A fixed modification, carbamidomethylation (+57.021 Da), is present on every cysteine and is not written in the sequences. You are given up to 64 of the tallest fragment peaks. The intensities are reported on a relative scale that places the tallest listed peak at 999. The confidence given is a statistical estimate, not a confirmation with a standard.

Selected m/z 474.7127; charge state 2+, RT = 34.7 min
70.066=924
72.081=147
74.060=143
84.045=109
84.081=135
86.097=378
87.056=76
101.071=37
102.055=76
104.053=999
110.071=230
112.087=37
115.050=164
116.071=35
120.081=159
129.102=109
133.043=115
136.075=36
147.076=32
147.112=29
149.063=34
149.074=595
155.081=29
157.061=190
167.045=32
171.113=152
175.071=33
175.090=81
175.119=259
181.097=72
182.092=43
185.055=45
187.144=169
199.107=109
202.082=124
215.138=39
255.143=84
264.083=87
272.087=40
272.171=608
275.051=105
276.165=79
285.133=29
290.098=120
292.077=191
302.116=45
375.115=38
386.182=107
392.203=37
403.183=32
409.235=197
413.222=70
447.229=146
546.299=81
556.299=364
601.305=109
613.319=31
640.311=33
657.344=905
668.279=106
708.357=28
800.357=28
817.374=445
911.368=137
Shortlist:
1) MCTFHPR (near certain)
Modifications: only the fixed ones; Formula: C40H61N13O10S2; Monoisotopic mass: 947.4106 Da; Intensity explained: 59%; Bonds covered: 6 of 6; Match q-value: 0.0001; Stretches of unproven order: none
Matched peaks:
imm(P) 70.066
imm(T) 74.060
imm(M) 104.053
imm(H) 110.071
imm(R-NH3) 112.087
imm(F) 120.081
imm(C(cam)) 133.043
y1 175.119
y2-NH3 255.143
a2 264.083
y2 272.171
internal-FH 285.133
b2 292.077
b3-H2O 375.115
internal-TFH 386.182
y3-NH3 392.203
y3 409.235
y4 556.299
y5-NH3 640.311
y5 657.344
y6-NH3 800.357
y6 817.374

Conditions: Protease used: trypsin. These spectra were measured on Q Exactive Plus.